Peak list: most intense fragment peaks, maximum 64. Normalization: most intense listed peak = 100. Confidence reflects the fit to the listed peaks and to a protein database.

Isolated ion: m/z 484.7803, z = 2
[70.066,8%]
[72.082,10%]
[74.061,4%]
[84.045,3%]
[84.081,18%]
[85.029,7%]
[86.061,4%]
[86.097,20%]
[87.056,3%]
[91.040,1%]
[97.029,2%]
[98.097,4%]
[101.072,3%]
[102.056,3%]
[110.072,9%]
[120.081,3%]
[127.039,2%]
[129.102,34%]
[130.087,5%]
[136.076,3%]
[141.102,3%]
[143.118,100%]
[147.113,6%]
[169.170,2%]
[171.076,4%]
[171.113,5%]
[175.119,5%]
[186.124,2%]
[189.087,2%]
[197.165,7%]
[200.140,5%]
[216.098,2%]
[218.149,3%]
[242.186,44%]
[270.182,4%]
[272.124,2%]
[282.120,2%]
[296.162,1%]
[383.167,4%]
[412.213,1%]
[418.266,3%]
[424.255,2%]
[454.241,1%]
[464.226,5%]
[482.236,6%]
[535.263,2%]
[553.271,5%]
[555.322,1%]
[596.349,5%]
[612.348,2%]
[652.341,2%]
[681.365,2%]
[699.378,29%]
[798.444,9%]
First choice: (cam)-LVSGHTVAK
Match confidence: strong
Mods: carbamidomethylation on the N-terminus
Elemental formula: C42H73N13O13
Precursor mass error: +1.0 ppm
Share of listed intensity explained: 76%
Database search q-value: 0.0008
Source protein: Bile salt-activated lipase (Cel, Q64285)
Position in protein: 367-375
Protein's organism: Mus musculus
Precursor neutral mass: 967.546 Da
Residues whose order the peaks leave open: none
Ions assigned: y1 at 147.113; y2 at 218.149; y4 at 418.266; y5 at 555.322; y6 at 612.348; y7 at 699.378; y8 at 798.444; b1 at 171.113; b2 at 270.182; b6 at 652.341; y1-H2O at 129.102; y1-NH3 at 130.087; y2-H2O at 200.140; y7-H2O at 681.365; a1 at 143.118; a2 at 242.186; int. SGH at 282.120; int. SGHT at 383.167; imm V at 72.082; imm T at 74.061; imm K-NH3 at 84.081; imm L/I at 86.097; imm H at 110.072

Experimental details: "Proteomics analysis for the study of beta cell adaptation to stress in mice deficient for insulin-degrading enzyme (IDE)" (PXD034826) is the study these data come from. Species of origin: Mus musculus. Conditions of this sample: strain: NOD; material: pancreatic islets. The digest was prepared with trypsin. The mass spectrometer used for acquisition was timsTOF. Fragment m/z values are singly charged equivalents where a charge could be assigned, and as recorded otherwise.